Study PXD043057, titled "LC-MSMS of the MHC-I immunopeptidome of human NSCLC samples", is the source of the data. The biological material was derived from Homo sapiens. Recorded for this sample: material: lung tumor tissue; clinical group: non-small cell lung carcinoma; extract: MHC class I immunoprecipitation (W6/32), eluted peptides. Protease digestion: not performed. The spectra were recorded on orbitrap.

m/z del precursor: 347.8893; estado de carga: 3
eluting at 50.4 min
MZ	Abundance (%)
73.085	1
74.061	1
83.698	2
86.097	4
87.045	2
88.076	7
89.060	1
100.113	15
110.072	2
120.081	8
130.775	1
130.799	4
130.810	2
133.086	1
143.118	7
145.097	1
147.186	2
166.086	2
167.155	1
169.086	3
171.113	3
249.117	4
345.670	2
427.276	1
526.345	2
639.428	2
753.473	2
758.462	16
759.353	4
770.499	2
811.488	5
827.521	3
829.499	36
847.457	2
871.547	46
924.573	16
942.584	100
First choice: VATNLVRRL (90%)
Modified residues: none | Theoretical neutral mass: 1040.6455 Da | Precursor mass error: +0.6 ppm | Share of listed intensity explained: 60% | Backbone bonds with an ion: 3 of 8 | Species: Homo sapiens | Observed mass: 1040.646 Da
Peak labels: Imm-T (74.061); Imm-L/I (86.097); a2 (143.118); b2 (171.113); y3-NH3 (427.276); y4-NH3 (526.345); y5-NH3 (639.428); y6-NH3 (753.473); y6 (770.499); y7 (871.547); y8-H2O (924.573); y8 (942.584)